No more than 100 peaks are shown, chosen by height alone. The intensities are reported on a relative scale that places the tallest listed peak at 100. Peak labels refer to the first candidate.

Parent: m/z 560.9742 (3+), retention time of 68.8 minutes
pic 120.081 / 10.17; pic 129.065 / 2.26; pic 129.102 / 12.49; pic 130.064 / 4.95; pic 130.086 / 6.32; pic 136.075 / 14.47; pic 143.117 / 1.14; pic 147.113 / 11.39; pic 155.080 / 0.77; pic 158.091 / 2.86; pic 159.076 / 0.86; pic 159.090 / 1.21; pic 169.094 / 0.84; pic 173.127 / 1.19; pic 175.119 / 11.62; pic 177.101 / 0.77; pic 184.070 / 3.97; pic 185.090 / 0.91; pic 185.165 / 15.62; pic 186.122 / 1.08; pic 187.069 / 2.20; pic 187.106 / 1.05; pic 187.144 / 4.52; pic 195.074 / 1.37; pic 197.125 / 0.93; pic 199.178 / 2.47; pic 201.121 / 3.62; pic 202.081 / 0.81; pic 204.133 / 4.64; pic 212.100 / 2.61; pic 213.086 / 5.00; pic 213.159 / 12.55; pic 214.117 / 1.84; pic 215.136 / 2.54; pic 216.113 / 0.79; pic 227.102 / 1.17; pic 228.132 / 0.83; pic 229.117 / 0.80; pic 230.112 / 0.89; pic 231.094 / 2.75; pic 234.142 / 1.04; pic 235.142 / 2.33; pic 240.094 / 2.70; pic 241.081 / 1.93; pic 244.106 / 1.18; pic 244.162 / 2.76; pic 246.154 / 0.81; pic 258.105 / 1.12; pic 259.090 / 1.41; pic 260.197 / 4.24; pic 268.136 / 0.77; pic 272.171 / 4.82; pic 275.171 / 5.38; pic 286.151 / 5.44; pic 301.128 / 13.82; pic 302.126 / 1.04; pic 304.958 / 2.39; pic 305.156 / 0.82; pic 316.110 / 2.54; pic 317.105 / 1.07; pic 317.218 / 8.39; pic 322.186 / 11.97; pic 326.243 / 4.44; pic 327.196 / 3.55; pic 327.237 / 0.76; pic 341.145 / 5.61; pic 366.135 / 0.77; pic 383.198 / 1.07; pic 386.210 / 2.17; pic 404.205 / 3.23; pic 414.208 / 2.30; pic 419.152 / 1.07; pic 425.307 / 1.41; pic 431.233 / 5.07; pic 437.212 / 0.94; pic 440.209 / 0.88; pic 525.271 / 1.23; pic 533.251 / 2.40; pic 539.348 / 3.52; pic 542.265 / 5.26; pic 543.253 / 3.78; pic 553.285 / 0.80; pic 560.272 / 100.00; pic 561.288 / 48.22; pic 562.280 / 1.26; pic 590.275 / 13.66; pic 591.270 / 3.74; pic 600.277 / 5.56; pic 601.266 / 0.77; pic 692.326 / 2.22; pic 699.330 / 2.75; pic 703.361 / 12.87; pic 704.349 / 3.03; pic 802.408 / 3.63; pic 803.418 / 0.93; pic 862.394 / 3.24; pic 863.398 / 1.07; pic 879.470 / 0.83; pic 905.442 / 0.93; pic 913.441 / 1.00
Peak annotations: {"147.113": "y1", "204.133": "y2", "275.171": "y3", "404.205": "y4", "533.251": "y5", "590.275": "y6", "703.361": "y7", "213.159": "b2", "326.243": "b3", "425.307": "b4", "539.348": "b5", "129.102": "y1-18", "130.086": "y1-17", "186.122": "y2-18", "187.106": "y2-17", "185.165": "a2", "258.105": "internal-EAG", "316.110": "internal-GEE", "341.145": "internal-PDQ", "440.209": "internal-PDQV"}
Top candidate: VIIVNPDQVLGEEAGK
Chance of being right: 0.99
Modified residues: none | Molecular formula: C74H125N19O25 | Monoisotopic mass: 1679.9094 Da | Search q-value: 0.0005 | Protein match: Cilia- and flagella-associated protein 161 (Cfap161, Q6P8Y0) | Observed mass: 1679.901 Da | Order not shown by the fragments: V1-I2, P6-V9

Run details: The analysed material came from Mus musculus. Sample conditions: material: male germ cells; time: round spermatids; fraction: fraction 1. The peptides come from proteins digested with trypsin. Spectra were acquired by HCD fragmentation; the instrument was Q Exactive HF.